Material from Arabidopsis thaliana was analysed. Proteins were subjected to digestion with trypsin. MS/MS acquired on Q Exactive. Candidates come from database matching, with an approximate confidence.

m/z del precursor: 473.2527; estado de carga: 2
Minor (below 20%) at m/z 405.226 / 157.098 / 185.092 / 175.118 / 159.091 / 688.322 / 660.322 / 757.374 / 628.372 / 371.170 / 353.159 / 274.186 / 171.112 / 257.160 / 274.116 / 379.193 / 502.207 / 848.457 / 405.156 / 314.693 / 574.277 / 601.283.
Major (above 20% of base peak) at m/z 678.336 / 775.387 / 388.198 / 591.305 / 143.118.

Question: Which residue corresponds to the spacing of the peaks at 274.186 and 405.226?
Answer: Difference 131.040, in line with methionine (M) (residue mass 131.040).

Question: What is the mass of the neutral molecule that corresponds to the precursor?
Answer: 944.491 Da, found by subtracting 1.00728 from the m/z and multiplying the difference by 2.

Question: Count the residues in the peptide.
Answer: Residue count: 8.

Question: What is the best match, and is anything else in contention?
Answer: GLPSWMVR, probability 99%

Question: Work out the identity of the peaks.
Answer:
m/z 175.118: y1
m/z 274.186: y2
m/z 405.226: y3
m/z 591.305: y4
m/z 678.336: y5
m/z 775.387: y6
m/z 388.198: y6++
m/z 171.112: b2
m/z 257.160: y2-NH3
m/z 574.277: y4-NH3
m/z 660.322: y5-H2O
m/z 757.374: y6-H2O
m/z 379.193: y6-H2O++
m/z 143.118: a2
m/z 157.098: internal-PS-CO
m/z 185.092: internal-PS
m/z 274.116: internal-SW
m/z 353.159: internal-PSW-H2O
m/z 371.170: internal-PSW
m/z 405.156: internal-SWM
m/z 502.207: internal-PSWM
m/z 159.091: immonium W